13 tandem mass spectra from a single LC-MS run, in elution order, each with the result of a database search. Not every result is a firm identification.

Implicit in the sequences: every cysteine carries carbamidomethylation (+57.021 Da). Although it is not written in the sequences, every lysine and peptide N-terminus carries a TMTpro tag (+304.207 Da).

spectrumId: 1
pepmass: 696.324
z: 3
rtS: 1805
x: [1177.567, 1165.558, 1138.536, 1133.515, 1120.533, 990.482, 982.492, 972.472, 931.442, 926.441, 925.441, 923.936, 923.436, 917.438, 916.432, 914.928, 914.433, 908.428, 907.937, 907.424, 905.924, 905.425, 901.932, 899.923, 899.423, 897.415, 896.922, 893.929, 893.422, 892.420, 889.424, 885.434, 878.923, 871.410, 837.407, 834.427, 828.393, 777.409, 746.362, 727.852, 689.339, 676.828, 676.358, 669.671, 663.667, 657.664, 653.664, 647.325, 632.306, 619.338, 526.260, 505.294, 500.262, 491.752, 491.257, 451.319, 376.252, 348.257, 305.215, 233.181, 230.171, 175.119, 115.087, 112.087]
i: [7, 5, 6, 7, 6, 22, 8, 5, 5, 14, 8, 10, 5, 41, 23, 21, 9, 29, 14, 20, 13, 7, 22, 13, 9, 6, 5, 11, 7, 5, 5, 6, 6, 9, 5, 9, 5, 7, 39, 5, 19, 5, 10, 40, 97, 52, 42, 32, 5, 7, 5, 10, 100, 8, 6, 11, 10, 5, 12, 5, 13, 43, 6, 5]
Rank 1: AENGTGSS(+79.97)PRGPGCSLR
Reliability: 0.90
Also possible: AENGTGS(+79.97)SPRGPGCSLR 0.05
Peak annotations for the first candidate:
112.087 → immonium R-NH3
175.119 → y1
305.215 → tag ion
348.257 → a1
376.252 → b1
491.257 → y9-H2O²⁺
491.752 → y9-NH3²⁺
500.262 → y9²⁺
505.294 → b2
619.338 → b3
663.667 → p-H3PO4³⁺
676.358 → b4
689.339 → y6
746.362 → y7
777.409 → b5
834.427 → b6
885.434 → y8-NH3
907.937 → b16-H3PO4²⁺
982.492 → y9-NH3
990.482 → b8-H3PO4

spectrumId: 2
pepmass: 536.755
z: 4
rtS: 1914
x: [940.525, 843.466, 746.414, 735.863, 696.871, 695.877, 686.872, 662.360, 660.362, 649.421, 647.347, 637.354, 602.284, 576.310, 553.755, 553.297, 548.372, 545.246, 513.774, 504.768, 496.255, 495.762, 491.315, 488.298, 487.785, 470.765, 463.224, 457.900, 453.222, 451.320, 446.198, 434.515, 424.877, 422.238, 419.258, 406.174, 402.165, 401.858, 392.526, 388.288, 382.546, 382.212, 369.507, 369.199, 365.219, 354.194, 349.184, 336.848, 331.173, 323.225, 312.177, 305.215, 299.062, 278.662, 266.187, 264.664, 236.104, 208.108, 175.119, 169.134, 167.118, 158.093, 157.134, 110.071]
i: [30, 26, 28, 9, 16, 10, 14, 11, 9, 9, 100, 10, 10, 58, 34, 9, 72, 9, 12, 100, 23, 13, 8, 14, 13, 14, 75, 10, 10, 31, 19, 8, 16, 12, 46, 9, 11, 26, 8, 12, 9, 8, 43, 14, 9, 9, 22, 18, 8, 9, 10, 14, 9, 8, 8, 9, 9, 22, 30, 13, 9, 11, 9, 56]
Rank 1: NHS(+79.97)GSRT(+79.97)PPVALNSSR
Reliability: 0.60
Also possible: NHS(+79.97)GS(+79.97)RTPPVALNSSR 0.35; NHSGS(+79.97)RT(+79.97)PPVALNSSR 0.05
Peak annotations for the first candidate:
110.071 → immonium H
158.093 → y1-NH3
175.119 → y1
278.662 → b2²⁺
305.215 → tag ion
331.173 → y3-H2O
349.184 → y3
365.219 → PPVA internal
402.165 → b7³⁺
419.258 → b1
422.238 → y8²⁺
434.515 → b8³⁺
446.198 → y4-NH3
463.224 → y4
470.765 → y9²⁺
553.755 → b7-H3PO4²⁺
576.310 → y5
602.284 → b8-H3PO4²⁺
647.347 → y6
662.360 → y13-H3PO4²⁺
735.863 → b11-H3PO4²⁺
746.414 → y7
843.466 → y8
940.525 → y9

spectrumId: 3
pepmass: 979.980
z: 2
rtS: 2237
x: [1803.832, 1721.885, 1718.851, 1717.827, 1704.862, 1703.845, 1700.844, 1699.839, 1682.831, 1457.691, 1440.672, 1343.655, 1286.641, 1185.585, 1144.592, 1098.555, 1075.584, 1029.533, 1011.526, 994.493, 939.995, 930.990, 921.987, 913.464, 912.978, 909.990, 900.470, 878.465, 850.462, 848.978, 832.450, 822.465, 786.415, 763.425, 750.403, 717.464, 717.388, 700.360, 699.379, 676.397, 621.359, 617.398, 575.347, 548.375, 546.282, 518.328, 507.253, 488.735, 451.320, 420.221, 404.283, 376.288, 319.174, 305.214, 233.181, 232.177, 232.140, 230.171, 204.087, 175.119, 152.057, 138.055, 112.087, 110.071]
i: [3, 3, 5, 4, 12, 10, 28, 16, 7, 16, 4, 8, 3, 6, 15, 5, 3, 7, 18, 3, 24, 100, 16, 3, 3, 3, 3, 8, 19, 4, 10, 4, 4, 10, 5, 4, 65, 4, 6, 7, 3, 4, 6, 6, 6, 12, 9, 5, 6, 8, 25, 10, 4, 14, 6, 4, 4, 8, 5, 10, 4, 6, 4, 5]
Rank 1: VNGTSSPQS(+79.97)PLSTSGR
Reliability: 0.99
Also possible: none close
Peak annotations:
112.087 → immonium R-NH3
175.119 → y1
232.140 → y2
305.214 → tag ion
319.174 → y3
376.288 → a1
404.283 → b1
420.221 → y4
507.253 → y5
518.328 → b2
575.347 → b3
676.397 → b4
699.379 → y7-H2O
700.360 → y7-NH3
717.388 → y7
763.425 → b5
786.415 → y8-H3PO4
822.465 → a6
832.450 → b6-H2O
850.462 → b6
930.990 → p-H3PO4²⁺
1011.526 → y10-H3PO4
1075.584 → b8
1098.555 → y11-H3PO4
1144.592 → b9-H3PO4
1185.585 → y12-H3PO4
1286.641 → y13-H3PO4
1343.655 → y14-H3PO4
1457.691 → y15-H3PO4

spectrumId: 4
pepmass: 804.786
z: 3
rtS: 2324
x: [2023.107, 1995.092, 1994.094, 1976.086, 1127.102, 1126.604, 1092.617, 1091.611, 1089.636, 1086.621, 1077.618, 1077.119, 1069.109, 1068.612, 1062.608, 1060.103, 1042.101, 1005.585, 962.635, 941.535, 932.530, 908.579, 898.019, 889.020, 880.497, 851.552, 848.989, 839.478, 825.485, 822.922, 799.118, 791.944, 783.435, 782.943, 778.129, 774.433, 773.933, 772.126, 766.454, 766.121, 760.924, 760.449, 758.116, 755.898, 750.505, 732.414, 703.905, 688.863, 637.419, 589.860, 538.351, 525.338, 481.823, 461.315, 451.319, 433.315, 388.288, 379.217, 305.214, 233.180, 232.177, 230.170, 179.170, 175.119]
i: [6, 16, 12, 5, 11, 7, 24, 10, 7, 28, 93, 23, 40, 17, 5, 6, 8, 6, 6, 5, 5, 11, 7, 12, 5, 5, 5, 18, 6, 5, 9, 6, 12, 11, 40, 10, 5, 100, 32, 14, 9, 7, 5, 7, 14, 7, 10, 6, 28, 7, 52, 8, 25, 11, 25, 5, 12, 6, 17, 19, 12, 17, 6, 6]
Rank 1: RKS(+79.97)SENNGTLVSK
Reliability: 0.98
Also possible: none close
Peak annotations:
305.214 → tag ion
451.319 → y1
461.315 → b1
481.823 → b3-H3PO4²⁺
525.338 → b4-H3PO4²⁺
538.351 → y2
589.860 → b5-H3PO4²⁺
637.419 → y3
703.905 → b7-H3PO4²⁺
732.414 → b8-H3PO4²⁺
750.505 → y4
772.126 → p-H3PO4³⁺
782.943 → b9-H3PO4²⁺
799.118 → p-NH3³⁺
822.922 → b9-H2O²⁺
839.478 → b10-H3PO4²⁺
851.552 → y5
889.020 → b11-H3PO4²⁺
908.579 → y6
932.530 → b12-H3PO4²⁺
962.635 → b3-H3PO4
1005.585 → y7-NH3

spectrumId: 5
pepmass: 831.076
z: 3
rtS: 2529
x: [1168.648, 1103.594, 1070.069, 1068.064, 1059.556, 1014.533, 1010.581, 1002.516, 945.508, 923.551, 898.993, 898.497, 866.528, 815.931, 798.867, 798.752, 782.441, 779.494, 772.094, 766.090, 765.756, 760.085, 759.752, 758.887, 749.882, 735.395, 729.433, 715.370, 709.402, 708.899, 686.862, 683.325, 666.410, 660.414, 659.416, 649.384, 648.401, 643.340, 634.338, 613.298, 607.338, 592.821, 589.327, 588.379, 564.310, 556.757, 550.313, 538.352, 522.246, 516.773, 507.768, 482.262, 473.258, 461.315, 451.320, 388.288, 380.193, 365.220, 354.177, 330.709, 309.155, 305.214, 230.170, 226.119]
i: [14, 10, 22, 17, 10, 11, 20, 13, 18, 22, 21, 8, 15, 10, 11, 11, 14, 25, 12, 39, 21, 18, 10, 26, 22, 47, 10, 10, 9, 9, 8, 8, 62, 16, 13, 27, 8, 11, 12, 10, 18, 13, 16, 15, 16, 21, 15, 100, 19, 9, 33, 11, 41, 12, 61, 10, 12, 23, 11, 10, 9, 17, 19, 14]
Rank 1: RAQS(+79.97)TDS(+79.97)LGTSGSLQSK
Reliability: 0.95
Also possible: none close
Peak annotations:
305.214 → tag ion
330.709 → b3²⁺
365.220 → b4-H3PO4²⁺
451.320 → y1
461.315 → b1
473.258 → b6-H3PO4²⁺
522.246 → b6²⁺
538.352 → y2
556.757 → b7-H3PO4²⁺
613.298 → b8-H3PO4²⁺
648.401 → y3-H2O
649.384 → y3-NH3
660.414 → b3
666.410 → y3
729.433 → b4-H3PO4
779.494 → y4
866.528 → y5
923.551 → y6
945.508 → b6-H3PO4
1010.581 → y7
1168.648 → y9

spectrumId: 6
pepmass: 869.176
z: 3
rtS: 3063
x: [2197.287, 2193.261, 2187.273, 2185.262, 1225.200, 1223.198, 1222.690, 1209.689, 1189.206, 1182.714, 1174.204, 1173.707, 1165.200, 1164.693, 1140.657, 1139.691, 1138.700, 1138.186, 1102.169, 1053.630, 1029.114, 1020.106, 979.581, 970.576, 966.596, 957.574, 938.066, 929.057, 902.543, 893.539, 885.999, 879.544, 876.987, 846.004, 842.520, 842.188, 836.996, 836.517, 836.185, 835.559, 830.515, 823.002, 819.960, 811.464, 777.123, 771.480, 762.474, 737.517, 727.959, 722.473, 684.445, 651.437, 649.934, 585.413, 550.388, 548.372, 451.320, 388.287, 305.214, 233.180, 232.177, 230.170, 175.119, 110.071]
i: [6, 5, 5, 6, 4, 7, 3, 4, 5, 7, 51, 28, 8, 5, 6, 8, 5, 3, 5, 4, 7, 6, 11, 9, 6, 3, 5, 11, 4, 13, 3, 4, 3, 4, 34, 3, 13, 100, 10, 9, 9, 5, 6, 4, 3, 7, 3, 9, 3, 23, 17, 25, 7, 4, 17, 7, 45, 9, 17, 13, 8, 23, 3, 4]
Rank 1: KKES(+79.97)SSMLATVK
Reliability: 0.98
Also possible: none close
Peak annotations:
305.214 → tag ion
451.320 → y1
550.388 → y2
585.413 → b2²⁺
649.934 → b3²⁺
651.437 → y3
684.445 → b4-H3PO4²⁺
722.473 → y4
727.959 → b5-H3PO4²⁺
737.517 → b1
771.480 → b6-H3PO4²⁺
811.464 → b6-H2O²⁺
835.559 → y5
836.517 → p-H3PO4³⁺
836.996 → b7-H3PO4²⁺
876.987 → b7-H2O²⁺
893.539 → b8-H3PO4²⁺
929.057 → b9-H3PO4²⁺
966.596 → y6
979.581 → b10-H3PO4²⁺
1029.114 → b11-H3PO4²⁺
1053.630 → y7
1140.657 → y8
1209.689 → y9-H3PO4

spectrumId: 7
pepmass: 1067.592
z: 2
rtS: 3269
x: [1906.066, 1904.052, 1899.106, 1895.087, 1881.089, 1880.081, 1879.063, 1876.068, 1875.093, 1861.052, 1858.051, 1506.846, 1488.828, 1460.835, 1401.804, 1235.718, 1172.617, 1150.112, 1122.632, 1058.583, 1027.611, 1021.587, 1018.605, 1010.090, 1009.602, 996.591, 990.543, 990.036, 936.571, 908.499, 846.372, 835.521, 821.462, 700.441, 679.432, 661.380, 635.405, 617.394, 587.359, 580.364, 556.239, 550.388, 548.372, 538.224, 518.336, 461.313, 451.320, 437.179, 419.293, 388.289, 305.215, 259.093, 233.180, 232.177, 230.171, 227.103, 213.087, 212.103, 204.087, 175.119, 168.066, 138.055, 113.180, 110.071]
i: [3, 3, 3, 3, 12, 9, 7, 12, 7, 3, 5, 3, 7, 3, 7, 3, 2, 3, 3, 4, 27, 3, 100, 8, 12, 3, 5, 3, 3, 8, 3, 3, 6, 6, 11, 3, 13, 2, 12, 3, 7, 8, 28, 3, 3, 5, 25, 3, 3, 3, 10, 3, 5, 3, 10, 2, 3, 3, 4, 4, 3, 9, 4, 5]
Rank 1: RGS(+79.97)LTLTISGESPK
Reliability: 0.90
Also possible: RGSLT(+79.97)LTISGESPK 0.05
Peak annotations for the first candidate:
305.215 → tag ion
451.320 → y1
461.313 → b1
518.336 → b2
548.372 → y2
587.359 → b3-H3PO4
617.394 → y3-H2O
635.405 → y3
700.441 → b4-H3PO4
821.462 → y5
908.499 → y6
1018.605 → p-H3PO4²⁺
1021.587 → y7
1058.583 → p-H2O²⁺
1122.632 → y8
1235.718 → y9
1401.804 → b11-H3PO4
1488.828 → b12-H3PO4

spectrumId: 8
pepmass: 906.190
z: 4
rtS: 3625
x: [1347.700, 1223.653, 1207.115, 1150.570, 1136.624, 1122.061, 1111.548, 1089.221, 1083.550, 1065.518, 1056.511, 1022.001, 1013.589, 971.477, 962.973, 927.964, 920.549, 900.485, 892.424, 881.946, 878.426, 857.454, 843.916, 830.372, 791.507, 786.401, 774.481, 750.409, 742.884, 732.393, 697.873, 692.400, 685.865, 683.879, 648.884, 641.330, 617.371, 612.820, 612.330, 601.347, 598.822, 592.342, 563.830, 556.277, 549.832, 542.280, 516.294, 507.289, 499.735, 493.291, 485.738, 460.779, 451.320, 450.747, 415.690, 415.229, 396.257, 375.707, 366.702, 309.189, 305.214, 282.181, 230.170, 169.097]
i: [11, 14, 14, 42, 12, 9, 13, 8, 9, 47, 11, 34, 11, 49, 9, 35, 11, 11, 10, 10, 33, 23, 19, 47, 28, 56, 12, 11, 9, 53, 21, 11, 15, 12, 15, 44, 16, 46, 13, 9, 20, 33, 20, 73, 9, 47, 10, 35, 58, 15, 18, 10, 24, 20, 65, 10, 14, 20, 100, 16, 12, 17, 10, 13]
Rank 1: RS(+79.97)SDPALIGLSTSVS(+79.97)DSNFSSEEPSRK
Reliability: 0.45
Also possible: RSS(+79.97)DPALIGLSTSVS(+79.97)DSNFSSEEPSRK 0.45
Peak annotations for the first candidate:
169.097 → PA internal
282.181 → PAL internal
305.214 → tag ion
309.189 → b3-H3PO4²⁺
366.702 → b4-H3PO4²⁺
396.257 → y4²⁺
415.229 → b5-H3PO4²⁺
415.690 → b4²⁺
450.747 → b6-H3PO4²⁺
451.320 → y1
460.779 → y5²⁺
499.735 → b6²⁺
507.289 → b7-H3PO4²⁺
516.294 → y6-H2O²⁺
556.277 → b7²⁺
563.830 → b8-H3PO4²⁺
592.342 → b9-H3PO4²⁺
612.330 → y8²⁺
612.820 → b8²⁺
617.371 → b3-H3PO4
641.330 → b9²⁺
648.884 → b10-H3PO4²⁺
685.865 → y9²⁺
692.400 → b11-H3PO4²⁺
697.873 → b10²⁺
732.393 → b4-H3PO4
742.884 → y10²⁺
774.481 → y4-NH3
786.401 → y11²⁺
791.507 → y4
830.372 → b4
843.916 → y12²⁺
878.426 → y13-H3PO4²⁺
900.485 → b6-H3PO4
920.549 → y5
927.964 → y14-H3PO4²⁺
971.477 → y15-H3PO4²⁺
1022.001 → y16-H3PO4²⁺
1065.518 → y17-H3PO4²⁺
1083.550 → a7
1111.548 → b7
1122.061 → y18-H3PO4²⁺
1136.624 → y7
1150.570 → y19-H3PO4²⁺
1207.115 → y20-H3PO4²⁺
1223.653 → y8
1347.700 → y23-H3PO4²⁺

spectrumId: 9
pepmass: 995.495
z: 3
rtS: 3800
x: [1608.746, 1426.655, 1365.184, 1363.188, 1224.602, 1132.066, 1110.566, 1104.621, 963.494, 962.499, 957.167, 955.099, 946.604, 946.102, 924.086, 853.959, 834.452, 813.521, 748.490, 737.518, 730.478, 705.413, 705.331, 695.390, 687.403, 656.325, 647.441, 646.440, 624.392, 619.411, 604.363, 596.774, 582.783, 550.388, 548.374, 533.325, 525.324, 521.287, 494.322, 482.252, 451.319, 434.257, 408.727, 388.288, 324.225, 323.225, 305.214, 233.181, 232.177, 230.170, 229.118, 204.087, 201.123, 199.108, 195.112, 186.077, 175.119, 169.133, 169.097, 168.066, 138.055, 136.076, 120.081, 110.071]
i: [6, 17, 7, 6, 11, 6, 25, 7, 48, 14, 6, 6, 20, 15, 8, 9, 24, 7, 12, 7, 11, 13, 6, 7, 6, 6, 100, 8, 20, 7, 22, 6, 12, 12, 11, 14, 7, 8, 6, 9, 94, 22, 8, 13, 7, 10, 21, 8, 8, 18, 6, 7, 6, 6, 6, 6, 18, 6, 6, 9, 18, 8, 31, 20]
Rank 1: EVATEEFNSDISLS(+79.97)DNTTPVK
Reliability: 0.50
Also possible: EVATEEFNSDIS(+79.97)LSDNTTPVK 0.35; EVATEEFNSDISLSDNT(+79.97)TPVK 0.10
Peak annotations for the first candidate:
120.081 → immonium F
199.108 → TP internal
201.123 → IS internal
229.118 → DI internal
305.214 → tag ion
324.225 → y3²⁺
434.257 → b1
451.319 → y1
533.325 → b2
550.388 → y2
604.363 → b3
647.441 → y3
687.403 → b4-H2O
705.413 → b4
730.478 → y4-H2O
748.490 → y4
834.452 → b5
962.499 → y15-H3PO4²⁺
963.494 → b6
1110.566 → b7
1224.602 → b8
1426.655 → b10

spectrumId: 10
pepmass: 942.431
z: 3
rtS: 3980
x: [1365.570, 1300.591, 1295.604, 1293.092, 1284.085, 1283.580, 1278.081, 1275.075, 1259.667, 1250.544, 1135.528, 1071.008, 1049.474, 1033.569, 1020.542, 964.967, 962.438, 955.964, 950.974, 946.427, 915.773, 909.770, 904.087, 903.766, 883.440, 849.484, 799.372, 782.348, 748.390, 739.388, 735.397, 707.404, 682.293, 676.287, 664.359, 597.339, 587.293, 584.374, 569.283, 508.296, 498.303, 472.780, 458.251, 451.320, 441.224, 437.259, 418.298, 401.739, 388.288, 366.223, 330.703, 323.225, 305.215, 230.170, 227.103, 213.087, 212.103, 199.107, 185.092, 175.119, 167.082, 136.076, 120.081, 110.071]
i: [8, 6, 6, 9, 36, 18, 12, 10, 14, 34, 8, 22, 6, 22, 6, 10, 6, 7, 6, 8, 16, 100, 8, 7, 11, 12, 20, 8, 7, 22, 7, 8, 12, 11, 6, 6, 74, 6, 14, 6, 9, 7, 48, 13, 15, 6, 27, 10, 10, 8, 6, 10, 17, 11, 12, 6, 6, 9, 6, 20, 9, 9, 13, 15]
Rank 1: S(+79.97)FSVERELQDNSSYPDEPWR
Reliability: 0.80
Also possible: SFS(+79.97)VERELQDNSSYPDEPWR 0.20
Peak annotations for the first candidate:
120.081 → immonium F
136.076 → immonium Y
175.119 → y1
185.092 → PD-CO internal
199.107 → EP-CO internal
213.087 → PD internal
227.103 → EP internal
305.215 → tag ion
441.224 → y3-NH3
458.251 → y3
569.283 → y4-H2O
587.293 → y4
707.404 → b4-H3PO4
739.388 → b10-H3PO4²⁺
782.348 → y6-NH3
799.372 → y6
883.440 → b13-H3PO4²⁺
909.770 → p-H3PO4³⁺
946.427 → y15²⁺
962.438 → y7
964.967 → b14-H3PO4²⁺
1049.474 → y8
1071.008 → b16-H3PO4²⁺
1135.528 → b17-H3PO4²⁺
1250.544 → y10
1365.570 → y11

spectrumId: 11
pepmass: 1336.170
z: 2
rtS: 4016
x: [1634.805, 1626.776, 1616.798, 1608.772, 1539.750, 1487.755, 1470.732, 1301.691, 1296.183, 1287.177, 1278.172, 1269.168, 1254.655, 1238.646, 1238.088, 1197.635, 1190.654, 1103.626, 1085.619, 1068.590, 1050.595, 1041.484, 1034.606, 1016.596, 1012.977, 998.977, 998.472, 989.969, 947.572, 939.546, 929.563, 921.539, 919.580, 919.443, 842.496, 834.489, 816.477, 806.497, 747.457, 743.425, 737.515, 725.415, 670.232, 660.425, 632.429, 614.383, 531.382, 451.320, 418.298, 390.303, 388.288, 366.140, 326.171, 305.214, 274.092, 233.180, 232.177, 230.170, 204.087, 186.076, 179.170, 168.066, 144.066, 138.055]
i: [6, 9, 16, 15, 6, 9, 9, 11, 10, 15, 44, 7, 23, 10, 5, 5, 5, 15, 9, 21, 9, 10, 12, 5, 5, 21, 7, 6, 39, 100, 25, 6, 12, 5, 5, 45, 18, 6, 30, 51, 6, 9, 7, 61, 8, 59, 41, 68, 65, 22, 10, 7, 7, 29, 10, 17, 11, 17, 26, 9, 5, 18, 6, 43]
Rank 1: LLESSLSS(+79.97)SEGEEPVEYK
Reliability: 0.90
Also possible: LLESSLSSS(+79.97)EGEEPVEYK 0.05
Peak annotations for the first candidate:
305.214 → tag ion
326.171 → EPV internal
390.303 → a1
418.298 → b1
451.320 → y1
531.382 → b2
614.383 → y2
632.429 → a3
660.425 → b3
725.415 → y3-H2O
743.425 → y3
747.457 → b4
806.497 → a5
816.477 → b5-H2O
834.489 → b5
842.496 → y4
919.580 → a6
921.539 → y5-H2O
929.563 → b6-H2O
939.546 → y5
947.572 → b6
1016.596 → b7-H2O
1034.606 → b7
1068.590 → y6
1103.626 → b8-H3PO4
1190.654 → b9-H3PO4
1197.635 → y7
1254.655 → y8
1287.177 → p-H3PO4²⁺
1470.732 → y10
1539.750 → y11-H3PO4
1626.776 → y12-H3PO4
1634.805 → b13-H3PO4

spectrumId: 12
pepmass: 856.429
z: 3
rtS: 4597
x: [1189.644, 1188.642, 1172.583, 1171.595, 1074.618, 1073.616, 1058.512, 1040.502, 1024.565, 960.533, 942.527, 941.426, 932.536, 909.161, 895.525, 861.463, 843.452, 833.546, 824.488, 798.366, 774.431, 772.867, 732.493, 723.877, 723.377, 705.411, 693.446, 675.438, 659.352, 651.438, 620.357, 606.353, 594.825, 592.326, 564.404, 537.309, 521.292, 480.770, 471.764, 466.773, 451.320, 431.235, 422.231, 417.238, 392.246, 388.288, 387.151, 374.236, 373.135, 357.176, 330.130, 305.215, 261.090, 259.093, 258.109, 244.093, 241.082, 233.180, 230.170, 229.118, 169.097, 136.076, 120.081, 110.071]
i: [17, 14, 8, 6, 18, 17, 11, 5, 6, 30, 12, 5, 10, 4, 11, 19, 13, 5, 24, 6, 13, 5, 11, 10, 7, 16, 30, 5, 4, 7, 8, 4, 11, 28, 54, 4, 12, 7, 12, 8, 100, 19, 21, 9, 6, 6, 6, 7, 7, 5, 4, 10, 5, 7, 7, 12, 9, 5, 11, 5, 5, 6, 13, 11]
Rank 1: SEALS(+79.97)SVLDQEEAMEIK
Reliability: 0.90
Also possible: SEALSS(+79.97)VLDQEEAMEIK 0.10
Peak annotations for the first candidate:
229.118 → LD internal
241.082 → EE-H2O internal
244.093 → DQ internal
258.109 → QE internal
259.093 → EE internal
261.090 → ME internal
305.215 → tag ion
330.130 → EEA internal
357.176 → LDQ internal
373.135 → DQE internal
387.151 → QEE internal
392.246 → b1
451.320 → y1
521.292 → b2
564.404 → y2
592.326 → b3
675.438 → y3-H2O
693.446 → y3
705.411 → b4
774.431 → b5-H3PO4
824.488 → y4
861.463 → b6-H3PO4
895.525 → y5
941.426 → b6-H2O
960.533 → b7-H3PO4
1024.565 → y6
1040.502 → b7-H2O
1058.512 → b7
1073.616 → b8-H3PO4
1074.618 → b8-H3PO4 13C
1171.595 → b8
1188.642 → b9-H3PO4
1189.644 → b9-H3PO4 13C

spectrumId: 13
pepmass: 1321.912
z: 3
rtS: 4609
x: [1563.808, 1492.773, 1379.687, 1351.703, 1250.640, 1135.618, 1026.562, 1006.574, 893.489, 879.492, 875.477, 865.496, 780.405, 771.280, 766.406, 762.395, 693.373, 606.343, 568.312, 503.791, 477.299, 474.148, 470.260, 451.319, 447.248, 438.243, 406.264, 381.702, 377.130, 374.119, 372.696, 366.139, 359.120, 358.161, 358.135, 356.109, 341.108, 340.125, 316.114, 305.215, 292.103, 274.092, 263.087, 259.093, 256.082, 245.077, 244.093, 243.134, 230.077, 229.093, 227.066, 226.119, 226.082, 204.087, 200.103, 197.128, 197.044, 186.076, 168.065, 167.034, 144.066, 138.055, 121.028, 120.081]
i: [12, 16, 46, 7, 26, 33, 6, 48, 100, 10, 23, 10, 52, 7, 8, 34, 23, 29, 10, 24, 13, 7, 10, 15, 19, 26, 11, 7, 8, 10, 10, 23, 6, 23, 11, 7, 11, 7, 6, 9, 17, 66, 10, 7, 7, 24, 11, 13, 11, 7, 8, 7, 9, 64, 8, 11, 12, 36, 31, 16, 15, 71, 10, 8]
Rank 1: TAESSLLEDEIAQGEELDS(+79.97)LDGGDEIENNENDE
Reliability: 0.90
Also possible: none close
Peak annotations:
200.103 → AQ internal
226.082 → EN-H2O internal
229.093 → NN internal
230.077 → ND internal
243.134 → LE internal
244.093 → EN internal
245.077 → y2-H2O
259.093 → EE internal
263.087 → y2
305.215 → tag ion
316.114 → GEE internal
340.125 → ENN-H2O internal
356.109 → EDE-H2O internal
358.135 → ENN internal
358.161 → LED internal
359.120 → y3-H2O
374.119 → EDE internal
377.130 → y3
406.264 → b1
477.299 → b2
606.343 → b3
693.373 → b4
762.395 → b5-H2O
780.405 → b5
865.496 → a6
875.477 → b6-H2O
893.489 → b6
1006.574 → b7
1135.618 → b8
1250.640 → b9
1379.687 → b10
1492.773 → b11
1563.808 → b12

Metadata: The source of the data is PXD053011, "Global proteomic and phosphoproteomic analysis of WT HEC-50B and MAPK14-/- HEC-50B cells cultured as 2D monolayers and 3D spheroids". Sample source (organism): Homo sapiens. Proteolysis was carried out with trypsin. These are HCD spectra acquired on Orbitrap Exploris 480.